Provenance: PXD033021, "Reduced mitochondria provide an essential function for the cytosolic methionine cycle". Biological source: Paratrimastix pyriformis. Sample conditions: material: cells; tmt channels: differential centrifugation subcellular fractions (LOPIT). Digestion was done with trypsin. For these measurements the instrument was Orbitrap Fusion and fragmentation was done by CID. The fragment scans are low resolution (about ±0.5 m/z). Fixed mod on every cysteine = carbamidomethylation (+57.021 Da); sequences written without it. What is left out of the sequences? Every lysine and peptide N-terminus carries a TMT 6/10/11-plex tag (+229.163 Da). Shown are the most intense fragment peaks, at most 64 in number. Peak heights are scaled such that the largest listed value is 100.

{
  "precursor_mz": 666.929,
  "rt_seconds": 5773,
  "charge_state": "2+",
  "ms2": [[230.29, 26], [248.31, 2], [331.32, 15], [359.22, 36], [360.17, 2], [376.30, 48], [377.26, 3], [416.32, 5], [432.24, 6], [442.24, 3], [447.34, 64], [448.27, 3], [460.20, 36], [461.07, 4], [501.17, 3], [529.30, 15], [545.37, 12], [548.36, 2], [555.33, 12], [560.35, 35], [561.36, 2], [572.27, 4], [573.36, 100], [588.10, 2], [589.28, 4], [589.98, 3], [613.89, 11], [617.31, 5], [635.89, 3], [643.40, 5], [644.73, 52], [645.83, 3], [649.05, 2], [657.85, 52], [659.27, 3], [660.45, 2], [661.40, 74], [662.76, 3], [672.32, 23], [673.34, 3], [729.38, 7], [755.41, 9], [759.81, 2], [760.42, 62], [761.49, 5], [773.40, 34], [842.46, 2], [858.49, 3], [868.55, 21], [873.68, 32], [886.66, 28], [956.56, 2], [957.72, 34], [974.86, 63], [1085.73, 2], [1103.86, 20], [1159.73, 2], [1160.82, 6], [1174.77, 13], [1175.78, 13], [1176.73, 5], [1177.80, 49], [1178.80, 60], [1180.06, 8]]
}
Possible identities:
- ETLVTLAK, 99%
PTMs: only the fixed ones
Elemental formula: C55[13C]8H111N11[15N]2O17
Calculated mass: 1331.8430 Da
Intensity explained: 71%
Cleavages seen: 7 of 7
Organism: Paratrimastix pyriformis
Measured neutral mass: 1331.843 Da
Order taken from the database: none
Assigned peaks: {"331.32": "a1 or y4++", "359.22": "b1", "360.17": "b1 isotope", "376.30": "y1", "377.26": "y1 isotope", "432.24": "a2", "442.24": "b2-H2O", "447.34": "y2", "448.27": "y2 isotope", "460.20": "b2", "461.07": "b2 isotope", "545.37": "a3", "555.33": "b3-H2O", "560.35": "y3", "561.36": "y3 isotope", "573.36": "b3", "643.40": "y4-H2O", "657.85": "p-H2O++", "661.40": "y4", "672.32": "b4", "673.34": "b4 isotope", "755.41": "b5-H2O", "760.42": "y5", "761.49": "y5 isotope", "773.40": "b5", "858.49": "a6", "868.55": "b6-H2O", "873.68": "y6", "886.66": "b6", "956.56": "y7-H2O", "957.72": "b7", "974.86": "y7"}